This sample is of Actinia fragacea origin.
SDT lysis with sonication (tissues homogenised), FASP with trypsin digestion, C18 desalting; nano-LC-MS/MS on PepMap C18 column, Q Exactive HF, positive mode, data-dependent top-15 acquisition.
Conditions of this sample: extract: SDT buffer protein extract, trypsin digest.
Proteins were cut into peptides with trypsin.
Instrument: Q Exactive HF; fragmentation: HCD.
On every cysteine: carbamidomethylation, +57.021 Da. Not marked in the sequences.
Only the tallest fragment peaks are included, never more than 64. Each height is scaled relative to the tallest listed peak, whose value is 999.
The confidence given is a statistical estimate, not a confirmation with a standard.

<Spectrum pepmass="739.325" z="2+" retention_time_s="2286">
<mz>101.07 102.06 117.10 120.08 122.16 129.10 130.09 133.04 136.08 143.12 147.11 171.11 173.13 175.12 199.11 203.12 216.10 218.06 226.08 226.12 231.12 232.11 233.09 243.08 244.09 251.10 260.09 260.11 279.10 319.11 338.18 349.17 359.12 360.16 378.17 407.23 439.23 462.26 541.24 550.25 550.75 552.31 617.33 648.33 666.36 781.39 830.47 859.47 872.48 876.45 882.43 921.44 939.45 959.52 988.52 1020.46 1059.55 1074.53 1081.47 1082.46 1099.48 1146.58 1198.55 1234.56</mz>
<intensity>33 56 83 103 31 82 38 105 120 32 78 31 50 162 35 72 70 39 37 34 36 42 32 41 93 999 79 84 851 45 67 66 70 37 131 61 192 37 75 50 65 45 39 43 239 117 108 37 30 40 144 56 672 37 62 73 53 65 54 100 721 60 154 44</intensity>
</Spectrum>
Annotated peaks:
E immonium 102.06
y_1-H2O 129.10
y_1-NH3 130.09
y_1 147.11
a_2 216.10
b_2-H2O 226.08
b_2 244.09
y_3 349.17
b_3 359.12
y_4 462.26
y_5 648.33
y_8 1020.46
y_10 1234.56
Leading candidate: NEDVNEEWISDK (prob. 90%)
Molecular formula: C62H92N16O26; Calculated monoisotopic mass: 1476.6369 Da; Intensity explained: 11%; Bonds covered: 7 of 11; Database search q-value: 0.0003; Neutral mass: 1476.635 Da; Peptide ends: one end was not made by the enzyme